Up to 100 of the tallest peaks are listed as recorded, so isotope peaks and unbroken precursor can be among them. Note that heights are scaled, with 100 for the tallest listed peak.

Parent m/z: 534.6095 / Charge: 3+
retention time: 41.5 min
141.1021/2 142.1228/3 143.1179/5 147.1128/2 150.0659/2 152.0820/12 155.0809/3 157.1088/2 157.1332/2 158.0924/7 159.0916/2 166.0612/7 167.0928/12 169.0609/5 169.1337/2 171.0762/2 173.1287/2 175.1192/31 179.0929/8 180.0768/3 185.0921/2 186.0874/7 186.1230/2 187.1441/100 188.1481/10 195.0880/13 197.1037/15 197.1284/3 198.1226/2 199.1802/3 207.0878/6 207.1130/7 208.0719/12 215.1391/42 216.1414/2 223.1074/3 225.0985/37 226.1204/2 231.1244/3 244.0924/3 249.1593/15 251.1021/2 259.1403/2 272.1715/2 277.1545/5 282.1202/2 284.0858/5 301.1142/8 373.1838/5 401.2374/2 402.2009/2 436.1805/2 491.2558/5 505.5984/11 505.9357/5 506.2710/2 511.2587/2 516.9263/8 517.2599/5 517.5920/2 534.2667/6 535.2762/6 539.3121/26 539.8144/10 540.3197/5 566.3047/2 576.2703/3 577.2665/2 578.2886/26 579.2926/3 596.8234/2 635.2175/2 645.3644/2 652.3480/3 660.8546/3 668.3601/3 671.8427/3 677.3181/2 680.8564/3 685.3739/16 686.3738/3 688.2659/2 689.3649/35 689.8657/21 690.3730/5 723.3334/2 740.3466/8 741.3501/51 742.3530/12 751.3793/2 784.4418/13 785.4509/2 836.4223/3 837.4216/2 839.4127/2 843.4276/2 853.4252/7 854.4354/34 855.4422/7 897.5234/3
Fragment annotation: 175.1192: y1+, 401.2374: y7++, 539.3121: y9++, 596.8234: y10++, 660.8546: y11++, 689.3649: y12++, 505.5984: y13+++, 225.0985: b2+, 282.1202: b3+, 688.2659: b6+, 157.1088: y1-H2O+, 158.0924: y1-NH3+, 685.3739: y6-NH3+, 784.4418: y7-NH3+, 897.5234: y8-NH3+, 652.3480: y11-NH3++, 680.8564: y12-NH3++, 207.0878: b2-H2O+, 197.1037: a2+, 301.1142: internal GQD, 505.9357: y13+++ iso1, 506.2710: y13+++ iso2, 539.8144: y9++ iso1, 540.3197: y9++ iso2, 686.3738: y6-NH3+ iso1, 689.8657: y12++ iso1, 690.3730: y12++ iso2, 785.4509: y7-NH3+ iso1
Possible sequences: {"SHGQDYLVGNRLSR": "secure"}
Modifications: none
Elemental formula: C67H108N24O22
Mass error: -0.2 ppm
Bond coverage: 8 of 13
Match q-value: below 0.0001
Residues the ladder does not order: V8-S13

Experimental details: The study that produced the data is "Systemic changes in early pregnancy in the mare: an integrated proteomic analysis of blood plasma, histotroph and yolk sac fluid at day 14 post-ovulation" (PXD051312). Sample from Equus caballus. Plasma lysed in Na2CO3 with inhibitors, sonicated, urea/thiourea denatured, reduced (DTT), alkylated (iodoacetamide), Lys-C/trypsin digested, lipids precipitated with formic acid, desalted; processed in batches of 12; LC-MS/MS on Orbitrap (Exactive Plus / Exploris 480). Peptides were produced with trypsin as the protease. Fragmented using HCD.